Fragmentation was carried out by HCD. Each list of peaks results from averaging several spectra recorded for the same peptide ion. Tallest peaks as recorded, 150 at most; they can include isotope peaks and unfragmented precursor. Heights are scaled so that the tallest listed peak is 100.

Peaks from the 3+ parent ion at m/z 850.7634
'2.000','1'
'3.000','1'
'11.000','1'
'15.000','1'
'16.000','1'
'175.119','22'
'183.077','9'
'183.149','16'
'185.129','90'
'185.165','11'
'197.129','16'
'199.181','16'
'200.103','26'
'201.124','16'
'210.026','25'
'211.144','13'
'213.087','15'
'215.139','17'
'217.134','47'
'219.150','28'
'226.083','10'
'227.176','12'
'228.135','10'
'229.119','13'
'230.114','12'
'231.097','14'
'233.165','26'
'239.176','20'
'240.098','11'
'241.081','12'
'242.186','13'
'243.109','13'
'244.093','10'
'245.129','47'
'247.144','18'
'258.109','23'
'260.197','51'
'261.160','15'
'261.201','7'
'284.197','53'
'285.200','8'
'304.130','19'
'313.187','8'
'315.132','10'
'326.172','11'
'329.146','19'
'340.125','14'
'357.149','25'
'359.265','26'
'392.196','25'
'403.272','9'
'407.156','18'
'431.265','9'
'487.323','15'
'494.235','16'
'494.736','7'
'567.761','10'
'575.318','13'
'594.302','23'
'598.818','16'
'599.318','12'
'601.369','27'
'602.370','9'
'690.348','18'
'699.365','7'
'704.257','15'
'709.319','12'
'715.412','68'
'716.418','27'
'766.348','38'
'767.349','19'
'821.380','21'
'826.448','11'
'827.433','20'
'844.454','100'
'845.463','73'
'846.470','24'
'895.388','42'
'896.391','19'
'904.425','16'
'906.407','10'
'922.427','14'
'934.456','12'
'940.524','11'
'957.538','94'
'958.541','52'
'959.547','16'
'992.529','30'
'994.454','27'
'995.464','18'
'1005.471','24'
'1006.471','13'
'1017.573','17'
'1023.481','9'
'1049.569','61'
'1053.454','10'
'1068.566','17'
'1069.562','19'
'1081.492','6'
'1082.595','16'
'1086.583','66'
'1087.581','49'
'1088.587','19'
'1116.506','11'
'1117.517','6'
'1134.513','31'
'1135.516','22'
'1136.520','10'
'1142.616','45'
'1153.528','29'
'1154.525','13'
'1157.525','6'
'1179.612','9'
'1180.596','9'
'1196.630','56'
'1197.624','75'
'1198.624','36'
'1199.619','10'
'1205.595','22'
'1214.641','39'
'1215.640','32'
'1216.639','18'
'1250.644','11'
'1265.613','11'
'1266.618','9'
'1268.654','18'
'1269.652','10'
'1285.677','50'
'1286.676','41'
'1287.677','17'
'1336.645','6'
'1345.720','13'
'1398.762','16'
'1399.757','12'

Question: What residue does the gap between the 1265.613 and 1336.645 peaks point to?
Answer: With a residue mass of 71.037, alanine (A) matches the gap of 71.032.

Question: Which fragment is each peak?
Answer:
260.197	y2
359.265	y3
487.323	y4
601.369	y5
715.412	y6
844.454	y7
957.538	y8
1086.583	y9
1214.641	y10
1285.677	y11
1398.762	y12
185.129	b2
284.197	b3
431.265	b4
575.318	b6
690.348	b7
821.380	b8
922.427	b9
1023.481	b10
1265.613	b12
1336.645	b13
242.186	y2-H2O
826.448	y7-H2O
827.433	y7-NH3
1068.566	y9-H2O
1069.562	y9-NH3
1196.630	y10-H2O
1197.624	y10-NH3
598.818	y10-H2O^2
1268.654	y11-NH3
904.425	b9-H2O
1005.471	b10-H2O
1134.513	b11-H2O
403.272	a4
200.103	int AQ
213.087	int TE-H2O
219.150	int VF-CO
226.083	int EN-H2O
228.135	int QV
230.114	int QE-CO
231.097	int TE
240.098	int QE-H2O
243.109	int NQ
244.093	int EN
247.144	int VF
258.109	int QE
313.187	int IAQ
329.146	int AQE
357.149	int NNQ
407.156	int FGSD
261.201	y2 iso1
285.200	b3 iso1
599.318	y10-H2O^2 iso1
602.370	y5 iso1
716.418	y6 iso1
845.463	y7 iso1
846.470	y7 iso2
958.541	y8 iso1
959.547	y8 iso2
1006.471	b10-H2O iso1
1087.581	y9 iso1
1088.587	y9 iso2
1135.516	b11-H2O iso1
1136.520	b11-H2O iso2
1198.624	y10-NH3 iso1
1199.619	y10-NH3 iso2
1215.640	y10 iso1
1216.639	y10 iso2
1266.618	b12 iso1
1269.652	y11-NH3 iso1
1286.676	y11 iso1
1287.677	y11 iso2
1399.757	y12 iso1

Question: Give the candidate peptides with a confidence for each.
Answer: {"IAVFGSDMTTEIAQELENNQVLK": 0.99}

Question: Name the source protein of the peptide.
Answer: ABC transporter periplasmic-binding protein YphF (yphF, P77269), residues 248 to 270.